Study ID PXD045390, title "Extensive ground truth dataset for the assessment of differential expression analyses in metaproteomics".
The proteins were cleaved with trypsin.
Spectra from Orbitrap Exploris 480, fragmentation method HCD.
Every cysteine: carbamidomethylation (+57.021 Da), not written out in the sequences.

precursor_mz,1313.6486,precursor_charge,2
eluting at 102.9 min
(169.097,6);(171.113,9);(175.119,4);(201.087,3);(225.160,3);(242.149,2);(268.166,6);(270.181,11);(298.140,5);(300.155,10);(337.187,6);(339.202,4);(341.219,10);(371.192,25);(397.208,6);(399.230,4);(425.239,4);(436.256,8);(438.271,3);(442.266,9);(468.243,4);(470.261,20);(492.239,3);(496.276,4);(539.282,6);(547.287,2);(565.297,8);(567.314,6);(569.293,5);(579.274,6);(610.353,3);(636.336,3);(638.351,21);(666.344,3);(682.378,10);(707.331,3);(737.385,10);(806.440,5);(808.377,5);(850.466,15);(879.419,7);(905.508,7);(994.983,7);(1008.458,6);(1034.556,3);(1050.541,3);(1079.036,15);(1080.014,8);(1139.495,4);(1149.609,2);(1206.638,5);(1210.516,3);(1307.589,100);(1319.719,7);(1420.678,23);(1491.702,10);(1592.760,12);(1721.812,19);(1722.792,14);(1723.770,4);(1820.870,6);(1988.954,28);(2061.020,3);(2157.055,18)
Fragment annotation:
175.119 → y1
492.239 → y4
579.274 → y5
707.331 → y6
808.377 → y7
879.419 → y8
1008.458 → y9
1139.495 → y10
1307.589 → y12
1420.678 → y13
1491.702 → y14
1592.760 → y15
1721.812 → y16
1820.870 → y17
1988.954 → y19
994.983 → y19(2+)
2157.055 → y21
1079.036 → y21(2+)
171.113 → b2
270.181 → b3
341.219 → b4
470.261 → b5
567.314 → b6
638.351 → b7
806.440 → b9
905.508 → b10
1034.556 → b11
1206.638 → b13
1319.719 → b14
442.266 → a5
610.353 → a7
169.097 → internal PA
201.087 → internal AE
242.149 → internal AVA
268.166 → internal PAV
298.140 → internal AEP
300.155 → internal VAE
337.187 → internal PAPA
339.202 → internal APAV
371.192 → internal AVAE
397.208 → internal VAEP
436.256 → internal PAPAV
565.297 → internal PAPAVE
569.293 → internal PAVETA
Candidates, best first:
1) VAVAEPAPAVETALPAMEATQSSTER (prob. 0.99)
Chemical formula: C111H184N30O41S; Theoretical neutral mass: 2625.2956 Da; Error: -4.9 ppm; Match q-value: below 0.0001; Protein's organism: Rhizobium johnstonii; Observed mass: 2625.283 Da; Stretches of unproven order: V1-A2, P8-A9, P15-A16, S23-E25